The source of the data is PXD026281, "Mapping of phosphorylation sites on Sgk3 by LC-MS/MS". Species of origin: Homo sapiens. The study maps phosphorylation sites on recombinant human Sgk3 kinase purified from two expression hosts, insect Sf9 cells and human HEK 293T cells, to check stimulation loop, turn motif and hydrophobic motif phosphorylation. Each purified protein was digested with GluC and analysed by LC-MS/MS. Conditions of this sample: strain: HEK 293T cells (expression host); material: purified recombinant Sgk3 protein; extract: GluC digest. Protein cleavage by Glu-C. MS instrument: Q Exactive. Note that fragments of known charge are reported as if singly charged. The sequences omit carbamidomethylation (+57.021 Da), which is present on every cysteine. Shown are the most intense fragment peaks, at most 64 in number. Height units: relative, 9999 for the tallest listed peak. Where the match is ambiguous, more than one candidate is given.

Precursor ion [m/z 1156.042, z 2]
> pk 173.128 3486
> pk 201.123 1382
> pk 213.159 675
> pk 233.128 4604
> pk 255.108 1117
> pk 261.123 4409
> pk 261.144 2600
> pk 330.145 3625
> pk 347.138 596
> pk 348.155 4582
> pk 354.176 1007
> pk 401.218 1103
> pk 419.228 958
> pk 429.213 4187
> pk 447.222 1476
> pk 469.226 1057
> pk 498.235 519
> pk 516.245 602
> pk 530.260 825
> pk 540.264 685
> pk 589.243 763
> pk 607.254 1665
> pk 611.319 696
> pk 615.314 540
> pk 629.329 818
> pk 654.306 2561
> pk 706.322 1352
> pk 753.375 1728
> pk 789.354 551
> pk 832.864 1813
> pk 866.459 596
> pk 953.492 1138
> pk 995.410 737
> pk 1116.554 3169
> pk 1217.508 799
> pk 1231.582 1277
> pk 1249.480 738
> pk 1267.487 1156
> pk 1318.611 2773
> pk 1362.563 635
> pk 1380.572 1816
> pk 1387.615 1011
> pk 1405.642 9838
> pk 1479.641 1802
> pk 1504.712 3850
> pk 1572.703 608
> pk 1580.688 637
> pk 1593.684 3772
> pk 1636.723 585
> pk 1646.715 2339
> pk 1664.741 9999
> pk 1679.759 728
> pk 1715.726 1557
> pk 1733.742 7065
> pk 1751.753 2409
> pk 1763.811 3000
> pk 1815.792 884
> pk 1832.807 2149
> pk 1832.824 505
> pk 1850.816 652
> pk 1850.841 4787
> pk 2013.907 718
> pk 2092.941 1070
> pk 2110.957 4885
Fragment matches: none
Assignment: no reliable match
Observed mass: 2310.069 Da